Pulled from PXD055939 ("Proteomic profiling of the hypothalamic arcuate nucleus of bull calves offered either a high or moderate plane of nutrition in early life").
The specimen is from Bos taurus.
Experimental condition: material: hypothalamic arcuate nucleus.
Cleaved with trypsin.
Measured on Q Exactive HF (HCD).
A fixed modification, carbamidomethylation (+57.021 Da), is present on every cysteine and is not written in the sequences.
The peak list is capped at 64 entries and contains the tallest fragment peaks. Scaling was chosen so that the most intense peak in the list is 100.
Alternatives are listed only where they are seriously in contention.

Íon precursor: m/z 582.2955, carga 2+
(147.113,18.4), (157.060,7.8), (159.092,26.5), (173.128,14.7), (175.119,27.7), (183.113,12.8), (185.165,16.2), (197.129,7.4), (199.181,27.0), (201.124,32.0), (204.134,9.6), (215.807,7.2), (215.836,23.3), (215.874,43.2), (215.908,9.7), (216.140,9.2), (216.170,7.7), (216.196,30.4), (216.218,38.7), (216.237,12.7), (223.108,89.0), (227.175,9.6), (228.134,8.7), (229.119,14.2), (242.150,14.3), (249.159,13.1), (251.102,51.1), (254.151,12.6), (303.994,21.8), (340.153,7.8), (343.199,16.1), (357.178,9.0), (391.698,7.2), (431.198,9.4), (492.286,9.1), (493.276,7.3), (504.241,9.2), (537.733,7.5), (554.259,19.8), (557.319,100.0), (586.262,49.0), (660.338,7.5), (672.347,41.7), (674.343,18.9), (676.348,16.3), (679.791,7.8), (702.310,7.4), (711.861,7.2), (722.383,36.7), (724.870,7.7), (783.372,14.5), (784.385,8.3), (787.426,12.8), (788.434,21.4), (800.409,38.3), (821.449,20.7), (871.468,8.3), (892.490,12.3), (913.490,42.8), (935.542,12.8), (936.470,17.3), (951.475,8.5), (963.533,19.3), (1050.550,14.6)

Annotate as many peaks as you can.
159.092 imm(W)
175.119 y1
223.108 a2
251.102 b2
357.178 int(LQD)
391.698 y6-H2O 2+
557.319 y4
672.347 y5
783.372 y6-NH3
800.409 y6
913.490 y7

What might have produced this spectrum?
#1 SYLQDPVWR 0.99

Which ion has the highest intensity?
m/z 557.319, ion y4, the last 4 residues (PVWR), charge 1+.